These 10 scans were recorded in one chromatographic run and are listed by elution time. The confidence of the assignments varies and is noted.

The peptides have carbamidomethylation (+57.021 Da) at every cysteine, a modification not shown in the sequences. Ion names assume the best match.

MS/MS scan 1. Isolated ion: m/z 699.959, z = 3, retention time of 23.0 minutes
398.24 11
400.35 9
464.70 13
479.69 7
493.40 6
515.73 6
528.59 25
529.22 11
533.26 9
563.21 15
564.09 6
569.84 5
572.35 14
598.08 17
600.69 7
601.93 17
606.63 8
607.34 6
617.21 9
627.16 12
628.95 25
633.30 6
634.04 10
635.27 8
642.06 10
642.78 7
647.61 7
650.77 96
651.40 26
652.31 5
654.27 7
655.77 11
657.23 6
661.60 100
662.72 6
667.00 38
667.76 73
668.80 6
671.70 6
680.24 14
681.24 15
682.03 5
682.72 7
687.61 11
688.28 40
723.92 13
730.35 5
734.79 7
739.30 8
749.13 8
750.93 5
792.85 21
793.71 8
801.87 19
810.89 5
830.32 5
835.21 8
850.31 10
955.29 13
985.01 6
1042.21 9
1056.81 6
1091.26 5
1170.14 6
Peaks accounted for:
398.24: y4
400.35: b7(2+)
464.70: b8(2+)
479.69: b10-98(2+)
493.40: b9(2+)
528.59: b10(2+)
533.26: b5-98
563.21: b11-18(2+)
572.35: b11(2+)
651.40: b19(3+)
667.76: prec-98(3+)
680.24: b13(2+)
723.92: b14(2+)
739.30: y7
801.87: b16-98(2+)
830.32: b8-98
850.31: b17-98(2+) or y8-18
955.29: y9
Candidate peptides:
1. VRAHS[Phospho]PAEGASSESSS[Phospho]PGPK, probability 85%
2. VRAHS[Phospho]PAEGASSESS[Phospho]SPGPK, probability 10%
Organism: Mus musculus

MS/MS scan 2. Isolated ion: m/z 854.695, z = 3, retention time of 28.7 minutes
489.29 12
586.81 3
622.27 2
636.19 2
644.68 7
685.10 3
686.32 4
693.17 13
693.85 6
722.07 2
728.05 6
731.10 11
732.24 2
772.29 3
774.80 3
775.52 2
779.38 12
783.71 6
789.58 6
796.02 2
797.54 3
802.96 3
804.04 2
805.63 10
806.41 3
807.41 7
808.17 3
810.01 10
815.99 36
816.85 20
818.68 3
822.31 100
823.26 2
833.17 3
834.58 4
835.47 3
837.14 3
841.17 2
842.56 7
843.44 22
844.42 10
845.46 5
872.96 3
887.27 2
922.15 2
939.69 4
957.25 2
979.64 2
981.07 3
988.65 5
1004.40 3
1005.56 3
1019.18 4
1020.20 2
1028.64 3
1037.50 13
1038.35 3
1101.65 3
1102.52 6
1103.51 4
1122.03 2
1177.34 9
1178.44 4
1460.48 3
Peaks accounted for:
489.29: y5
586.81: b10-98(2+)
693.17: b11(2+) or b5-17
731.10: y15(2+)
779.38: b6-98
822.31: prec-98(3+)
843.44: y17(2+) or b14-18(2+)
988.65: b18-98(2+)
1004.40: b8-98
1037.50: b18(2+)
1101.65: b9-98
1102.52: b8
1103.51: b8 M+1
1177.34: y12
1178.44: y12 M+1
Candidate peptides:
1. RRES[Phospho]TS[Phospho]PQPADSACSSPVPSTGK, probability 60%
2. RREST[Phospho]S[Phospho]PQPADSACSSPVPSTGK, probability 20%
3. RRES[Phospho]T[Phospho]SPQPADSACSSPVPSTGK, probability 10%
Organism: Mus musculus

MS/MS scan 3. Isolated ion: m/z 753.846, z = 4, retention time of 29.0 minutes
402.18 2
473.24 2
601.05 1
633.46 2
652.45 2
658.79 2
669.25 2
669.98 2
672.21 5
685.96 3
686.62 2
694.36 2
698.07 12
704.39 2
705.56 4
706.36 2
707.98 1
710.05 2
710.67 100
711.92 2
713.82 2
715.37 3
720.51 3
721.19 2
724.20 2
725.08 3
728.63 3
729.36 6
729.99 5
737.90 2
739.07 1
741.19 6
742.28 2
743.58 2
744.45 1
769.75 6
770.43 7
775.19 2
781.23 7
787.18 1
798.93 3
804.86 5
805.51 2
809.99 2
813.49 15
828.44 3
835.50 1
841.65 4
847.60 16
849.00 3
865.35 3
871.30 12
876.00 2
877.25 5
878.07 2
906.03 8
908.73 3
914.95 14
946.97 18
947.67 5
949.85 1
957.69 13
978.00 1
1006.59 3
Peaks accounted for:
672.21: b9
698.07: y14(2+)
710.67: y26-98(3+)
813.49: y17(2+)
847.60: y31(3+)
849.00: y18(2+)
871.30: y32(3+)
914.95: y33(3+)
946.97: b36(3+)
957.69: y23-98(2+) or y35(3+)
Candidate peptides:
1. AAGAMAGAAGGSGAGGSGGASGSGPSGLGSGSKKS[Phospho]PR, probability 55%
2. AAGAMAGAAGGSGAGGSGGASGSGPS[Phospho]GLGSGSKKSPR, probability 15%
3. AAGAMAGAAGGSGAGGSGGASGSGPSGLGSGS[Phospho]KKSPR, probability 15%
4. AAGAMAGAAGGSGAGGSGGASGSGPSGLGS[Phospho]GSKKSPR, probability 10%

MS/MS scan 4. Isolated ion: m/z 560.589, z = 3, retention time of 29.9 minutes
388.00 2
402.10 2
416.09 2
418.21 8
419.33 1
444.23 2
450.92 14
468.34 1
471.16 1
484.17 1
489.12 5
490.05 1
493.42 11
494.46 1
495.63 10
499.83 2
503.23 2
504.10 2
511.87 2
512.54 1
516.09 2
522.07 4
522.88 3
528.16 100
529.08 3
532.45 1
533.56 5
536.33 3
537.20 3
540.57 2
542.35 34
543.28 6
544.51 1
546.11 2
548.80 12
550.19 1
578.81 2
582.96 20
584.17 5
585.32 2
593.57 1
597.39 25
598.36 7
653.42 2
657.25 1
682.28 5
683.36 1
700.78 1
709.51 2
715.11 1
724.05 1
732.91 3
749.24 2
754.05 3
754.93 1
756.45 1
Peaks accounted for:
418.21: y4
419.33: y4 M+1
450.92: b8-98(2+)
493.42: y9-98(2+) or y8(2+)
528.16: prec-98(3+)
542.35: y9(2+)
582.96: b10-98(2+)
597.39: b5
598.36: b5 M+1
682.28: y6
683.36: y6 M+1
Candidate peptides:
1. VRLVEPHS[Phospho]PS[Phospho]PSSK, probability 95%

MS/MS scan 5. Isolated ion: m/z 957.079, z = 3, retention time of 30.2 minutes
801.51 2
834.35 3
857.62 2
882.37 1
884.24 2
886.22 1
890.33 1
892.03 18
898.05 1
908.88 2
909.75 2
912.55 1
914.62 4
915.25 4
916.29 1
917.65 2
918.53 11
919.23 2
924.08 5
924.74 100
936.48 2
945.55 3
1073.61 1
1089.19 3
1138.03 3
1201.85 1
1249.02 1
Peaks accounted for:
834.35: y21(3+)
915.25: b16(2+)
924.74: prec-98(3+)
1089.19: y19-98(2+)
1138.03: y19(2+)
Candidate peptides:
1. MAS[Phospho]PKPVEVHEETAQDQERPSS[Phospho]RT, probability 35%
2. MAS[Phospho]PKPVEVHEETAQDQERPS[Phospho]SRT, probability 30%
3. MAS[Phospho]PKPVEVHEETAQDQERPSSRT[Phospho], probability 15%
4. MAS[Phospho]PKPVEVHEET[Phospho]AQDQERPSSRT, probability 10%
Organism: Mus musculus

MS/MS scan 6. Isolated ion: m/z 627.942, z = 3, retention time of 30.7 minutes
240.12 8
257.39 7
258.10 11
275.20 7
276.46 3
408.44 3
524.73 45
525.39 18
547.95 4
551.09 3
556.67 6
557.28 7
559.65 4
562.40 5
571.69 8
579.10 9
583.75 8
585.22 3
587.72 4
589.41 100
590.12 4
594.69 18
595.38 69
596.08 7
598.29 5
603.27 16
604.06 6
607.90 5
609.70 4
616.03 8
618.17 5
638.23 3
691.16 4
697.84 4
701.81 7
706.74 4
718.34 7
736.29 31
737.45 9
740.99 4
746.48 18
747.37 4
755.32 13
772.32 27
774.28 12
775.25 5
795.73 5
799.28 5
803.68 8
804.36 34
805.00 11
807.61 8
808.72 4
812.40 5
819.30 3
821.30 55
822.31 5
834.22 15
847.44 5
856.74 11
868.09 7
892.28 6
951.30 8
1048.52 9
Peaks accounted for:
258.10: y2-17
275.20: y2
524.73: y9(2+)
595.38: prec-98(3+)
603.27: y11-98(2+)
691.16: y6
697.84: b12-98(2+)
736.29: b6-98
737.45: b6-98 M+1
755.32: b13-98(2+)
799.28: y13(2+)
804.36: b13(2+)
819.30: b14-98(2+)
834.22: b6
951.30: y8
1048.52: y9
Candidate peptides:
1. RKS[Phospho]QSS[Phospho]PPYSTIDQK, probability 75%
2. RKS[Phospho]QS[Phospho]SPPYSTIDQK, probability 15%
3. RKSQS[Phospho]S[Phospho]PPYSTIDQK, probability 5%
Organism: Mus musculus

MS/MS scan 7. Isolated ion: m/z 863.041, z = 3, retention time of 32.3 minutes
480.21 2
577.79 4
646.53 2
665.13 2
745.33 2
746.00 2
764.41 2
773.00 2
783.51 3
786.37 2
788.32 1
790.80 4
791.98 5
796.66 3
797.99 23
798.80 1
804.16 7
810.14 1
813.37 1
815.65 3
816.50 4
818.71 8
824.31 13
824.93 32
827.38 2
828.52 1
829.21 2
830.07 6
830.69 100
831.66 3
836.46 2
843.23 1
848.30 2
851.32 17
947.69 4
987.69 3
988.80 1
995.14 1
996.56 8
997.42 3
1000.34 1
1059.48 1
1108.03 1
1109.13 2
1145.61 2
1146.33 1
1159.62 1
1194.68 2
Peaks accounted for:
577.79: y11(2+)
745.33: y14(2+)
830.69: prec-98(3+)
996.56: y18(2+)
Candidate peptides:
1. AQATGS[Phospho]PHTS[Phospho]PTHGGGRPMPMPVR, probability 85%
2. AQATGS[Phospho]PHT[Phospho]SPTHGGGRPMPMPVR, probability 5%
Organism: Mus musculus

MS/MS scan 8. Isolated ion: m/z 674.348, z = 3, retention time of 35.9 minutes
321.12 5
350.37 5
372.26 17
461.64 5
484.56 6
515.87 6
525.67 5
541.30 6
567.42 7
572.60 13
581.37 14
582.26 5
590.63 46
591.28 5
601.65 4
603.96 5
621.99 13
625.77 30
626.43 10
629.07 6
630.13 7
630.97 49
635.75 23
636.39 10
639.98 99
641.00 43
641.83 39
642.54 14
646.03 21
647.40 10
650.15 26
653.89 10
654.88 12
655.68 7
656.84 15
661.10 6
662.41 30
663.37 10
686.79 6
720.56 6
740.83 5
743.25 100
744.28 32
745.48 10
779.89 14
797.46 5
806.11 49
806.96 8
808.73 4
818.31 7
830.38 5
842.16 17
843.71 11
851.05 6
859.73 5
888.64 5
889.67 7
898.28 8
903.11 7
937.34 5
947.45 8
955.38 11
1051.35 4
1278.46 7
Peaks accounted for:
321.12: y3
372.26: y7(2+)
484.56: b9-98(2+)
541.30: b10-98(2+)
581.37: b10-18(2+)
590.63: b11-98(2+) or b10(2+)
625.77: b17(3+) or y17-18(3+)
639.98: b11(2+)
646.03: y6
743.25: y7
744.28: y7 M+1
806.11: y15(2+)
842.16: y8
851.05: b15(2+)
888.64: b17-98(2+)
947.45: y17(2+) or b8-18
955.38: y9
1278.46: b11
Candidate peptides:
1. KDS[Phospho]PVRTTTIVPPVESSK, probability 95%
Organism: Mus musculus

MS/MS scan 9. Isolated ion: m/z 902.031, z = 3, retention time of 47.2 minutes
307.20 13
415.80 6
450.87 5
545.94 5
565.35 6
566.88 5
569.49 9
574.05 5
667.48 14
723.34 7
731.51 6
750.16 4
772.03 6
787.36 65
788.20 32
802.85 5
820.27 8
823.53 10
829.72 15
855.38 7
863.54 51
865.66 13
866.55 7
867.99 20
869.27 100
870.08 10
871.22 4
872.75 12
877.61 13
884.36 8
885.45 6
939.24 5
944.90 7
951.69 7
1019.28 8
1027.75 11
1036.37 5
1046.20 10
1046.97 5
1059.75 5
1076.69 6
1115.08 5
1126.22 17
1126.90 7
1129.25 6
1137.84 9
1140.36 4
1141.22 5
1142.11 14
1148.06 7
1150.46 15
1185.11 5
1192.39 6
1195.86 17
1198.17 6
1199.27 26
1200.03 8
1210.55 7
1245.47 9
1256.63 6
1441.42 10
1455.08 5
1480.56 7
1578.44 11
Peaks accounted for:
307.20: y2
820.27: y13-18(2+)
869.27: prec-98(3+)
1019.28: a8
1036.37: y17-98(2+)
1126.22: y9
1142.11: b18(2+)
1150.46: b19-98(2+)
1195.86: y19(2+)
1199.27: b19(2+)
1210.55: y20-98(2+)
1441.42: y11
1480.56: b12-98
1578.44: b12
Candidate peptides:
1. WKGYTS[Phospho]EDDTWEPEVHLEDCK, probability 40%
2. WKGYTSEDDT[Phospho]WEPEVHLEDCK, probability 30%
3. WKGYT[Phospho]SEDDTWEPEVHLEDCK, probability 25%
Organism: Mus musculus

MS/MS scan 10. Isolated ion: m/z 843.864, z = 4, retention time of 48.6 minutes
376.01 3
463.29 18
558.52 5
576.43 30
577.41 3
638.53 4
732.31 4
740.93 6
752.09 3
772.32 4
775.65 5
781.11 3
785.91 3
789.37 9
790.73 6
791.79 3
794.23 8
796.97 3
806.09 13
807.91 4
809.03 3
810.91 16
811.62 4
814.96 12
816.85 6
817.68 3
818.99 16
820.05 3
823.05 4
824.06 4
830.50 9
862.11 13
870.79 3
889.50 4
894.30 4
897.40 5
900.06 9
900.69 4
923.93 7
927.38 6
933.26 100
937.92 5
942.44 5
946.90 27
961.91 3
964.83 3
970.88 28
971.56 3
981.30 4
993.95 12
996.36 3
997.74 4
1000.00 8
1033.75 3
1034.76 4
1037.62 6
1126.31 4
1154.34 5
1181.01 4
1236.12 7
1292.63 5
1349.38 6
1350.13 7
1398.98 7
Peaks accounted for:
463.29: y4
576.43: y5
577.41: y5 M+1
789.37: y7
862.11: b22(3+)
900.06: b23(3+)
933.26: b24(3+)
946.90: b16(2+) or b17-98(2+)
970.88: b25(3+)
993.95: b26-18(3+)
1000.00: b26(3+)
1181.01: y21-98(2+)
1236.12: b21(2+)
1292.63: b22(2+)
Candidate peptides:
1. KKPSTDEQTS[Phospho]S[Phospho]AEEDVPTCGYLNVLSNSR, probability 25%
2. KKPSTDEQT[Phospho]SS[Phospho]AEEDVPTCGYLNVLSNSR, probability 15%
3. KKPSTDEQT[Phospho]S[Phospho]SAEEDVPTCGYLNVLSNSR, probability 10%
4. KKPS[Phospho]TDEQTSS[Phospho]AEEDVPTCGYLNVLSNSR, probability 10%

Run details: Sample: Mus musculus. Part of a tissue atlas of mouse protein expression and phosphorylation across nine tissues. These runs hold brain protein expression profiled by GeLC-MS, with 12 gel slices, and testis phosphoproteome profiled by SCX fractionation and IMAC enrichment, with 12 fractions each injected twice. Sample conditions: run type: fraction series; material: testis; extract: phosphopeptides, SCX-IMAC enrichment; fraction: 12. Protease used: trypsin. Instrument = LTQ Orbitrap; fragmentation = CID. The fragment scans are low resolution (about ±0.5 m/z).